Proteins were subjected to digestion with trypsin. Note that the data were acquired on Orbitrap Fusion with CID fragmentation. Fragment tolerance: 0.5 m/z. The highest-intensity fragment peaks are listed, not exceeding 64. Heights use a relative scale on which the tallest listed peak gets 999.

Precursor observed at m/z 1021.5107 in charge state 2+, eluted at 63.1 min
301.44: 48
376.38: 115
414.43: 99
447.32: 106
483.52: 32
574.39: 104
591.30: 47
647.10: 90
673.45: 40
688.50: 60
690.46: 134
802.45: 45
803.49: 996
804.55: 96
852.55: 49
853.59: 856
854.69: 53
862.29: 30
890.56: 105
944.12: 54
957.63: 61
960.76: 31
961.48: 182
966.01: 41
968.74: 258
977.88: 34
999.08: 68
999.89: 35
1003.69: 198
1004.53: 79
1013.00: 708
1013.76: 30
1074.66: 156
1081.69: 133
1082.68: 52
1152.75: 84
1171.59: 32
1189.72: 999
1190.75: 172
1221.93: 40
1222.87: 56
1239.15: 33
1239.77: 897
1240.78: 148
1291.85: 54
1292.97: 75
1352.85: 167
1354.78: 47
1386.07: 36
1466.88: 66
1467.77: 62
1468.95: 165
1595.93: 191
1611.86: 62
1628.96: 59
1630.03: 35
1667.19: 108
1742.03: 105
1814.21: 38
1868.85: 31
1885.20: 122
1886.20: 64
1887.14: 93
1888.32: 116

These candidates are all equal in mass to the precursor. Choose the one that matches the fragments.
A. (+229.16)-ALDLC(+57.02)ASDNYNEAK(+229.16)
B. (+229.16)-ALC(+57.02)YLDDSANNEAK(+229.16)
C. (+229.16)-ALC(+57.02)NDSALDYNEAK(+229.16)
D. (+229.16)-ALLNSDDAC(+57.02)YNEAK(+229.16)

C, that is, (+229.16)-ALC(+57.02)NDSALDYNEAK(+229.16).

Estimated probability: 99%
Interpreted peaks: y1 +K(+229.16) at 376.38; y2 +A at 447.32; y4 +NE at 690.46; y5 +Y at 853.59; y6 +D at 968.74; y7 +L at 1081.69; y8 +A at 1152.75; y9 +S at 1239.77; y10 +D at 1354.78; y11 +N at 1468.95; y12 +C(+57.02) at 1628.96; y13 +L at 1742.03; b1 +(+229.16)-A at 301.44; b2 +L at 414.43; b3 +C(+57.02) at 574.39; b4 +N at 688.50; b5 +D at 803.49; b6 +S at 890.56; b7 +A at 961.48; b8 +L at 1074.66; b9 +D at 1189.72; b10 +Y at 1352.85; b11 +N at 1466.88; b12 +E at 1595.93; y4-NH3 at 673.45; y9-H2O at 1221.93; y9-NH3 at 1222.87; y12-NH3 at 1611.86; b9-H2O at 1171.59; p-H2O(2+) at 1013.00; b5 M+1 at 804.55; y5 M+1 at 854.69; y7 M+1 at 1082.68; b9 M+1 at 1190.75; y9 M+1 at 1240.78; b11 M+1 at 1467.77; y12 M+1 at 1630.03